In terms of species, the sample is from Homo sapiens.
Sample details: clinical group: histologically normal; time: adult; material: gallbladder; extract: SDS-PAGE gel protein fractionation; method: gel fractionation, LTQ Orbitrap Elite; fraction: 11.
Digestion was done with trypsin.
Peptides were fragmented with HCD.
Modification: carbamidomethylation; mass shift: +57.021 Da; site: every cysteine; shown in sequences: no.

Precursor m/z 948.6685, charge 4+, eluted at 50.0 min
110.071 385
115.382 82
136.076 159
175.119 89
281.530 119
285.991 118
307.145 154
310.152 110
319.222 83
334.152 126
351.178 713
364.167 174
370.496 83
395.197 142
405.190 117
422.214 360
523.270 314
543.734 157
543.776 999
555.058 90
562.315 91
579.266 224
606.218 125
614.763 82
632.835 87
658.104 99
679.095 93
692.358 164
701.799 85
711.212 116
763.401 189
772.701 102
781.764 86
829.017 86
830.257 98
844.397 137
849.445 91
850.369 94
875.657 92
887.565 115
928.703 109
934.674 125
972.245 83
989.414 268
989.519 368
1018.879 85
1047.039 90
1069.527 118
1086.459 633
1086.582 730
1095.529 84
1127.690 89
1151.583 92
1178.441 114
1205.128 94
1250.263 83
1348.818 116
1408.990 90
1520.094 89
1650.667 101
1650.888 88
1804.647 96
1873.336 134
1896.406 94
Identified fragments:
ion	m/z
y2	307.145
y3	364.167
y5	579.266
y10²⁺	543.776
y21³⁺	829.017
b3	351.178
b4	422.214
b5	523.270
b3-NH3	334.152
b4-NH3	405.190
internal HAT	310.152
internal PPEA	395.197
immonium H	110.071
immonium Y	136.076
Proposed sequence: VNHATPSAAYAHSADRDWYSDNEM[Oxidation]PPEALSQGCK (prob. 60%)